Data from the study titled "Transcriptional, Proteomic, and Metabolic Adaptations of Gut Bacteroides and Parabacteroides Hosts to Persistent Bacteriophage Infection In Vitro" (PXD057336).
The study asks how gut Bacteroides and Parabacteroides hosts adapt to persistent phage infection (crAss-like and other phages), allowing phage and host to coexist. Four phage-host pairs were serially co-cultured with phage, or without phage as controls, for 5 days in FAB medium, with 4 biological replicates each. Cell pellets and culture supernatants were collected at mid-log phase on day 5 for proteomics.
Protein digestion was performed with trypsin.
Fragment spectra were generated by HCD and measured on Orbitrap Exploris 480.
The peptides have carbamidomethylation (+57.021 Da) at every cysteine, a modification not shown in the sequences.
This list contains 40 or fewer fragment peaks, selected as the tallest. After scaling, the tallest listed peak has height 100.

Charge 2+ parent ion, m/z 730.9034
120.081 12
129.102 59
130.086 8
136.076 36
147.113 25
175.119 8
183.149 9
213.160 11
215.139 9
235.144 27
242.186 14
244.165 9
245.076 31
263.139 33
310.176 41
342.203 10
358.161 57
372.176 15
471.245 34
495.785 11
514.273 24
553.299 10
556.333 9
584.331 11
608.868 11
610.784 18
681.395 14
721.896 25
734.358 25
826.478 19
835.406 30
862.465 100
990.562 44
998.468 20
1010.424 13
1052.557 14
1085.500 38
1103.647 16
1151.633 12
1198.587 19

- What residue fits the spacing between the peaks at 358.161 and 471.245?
  The gap comes to 113.084. The residue that fits is leucine or isoleucine (L/I), residue mass 113.084.

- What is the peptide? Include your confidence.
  {"EDIIKPENLVYK": "99%"}

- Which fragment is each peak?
    129.102 y1-H2O
  130.086 y1-NH3
  136.076 immonium Y
  147.113 y1
  213.160 int LV
  242.186 int IK
  245.076 b2
  310.176 y2
  342.203 int DII
  358.161 b3
  471.245 b4
  495.785 y8²⁺
  553.299 int PENLV
  608.868 y10²⁺
  721.896 precursor-H2O²⁺
  862.465 y7
  990.562 y8
  1052.557 b9
  1103.647 y9
  1151.633 b10
Probable second peptide in the scan: VYLSYTGYPGGQR [z=2] - y1 175.119, b2 263.139, y5 514.273, y7 734.358, y8 835.406, y9 998.468, y10 1085.500, y11 1198.587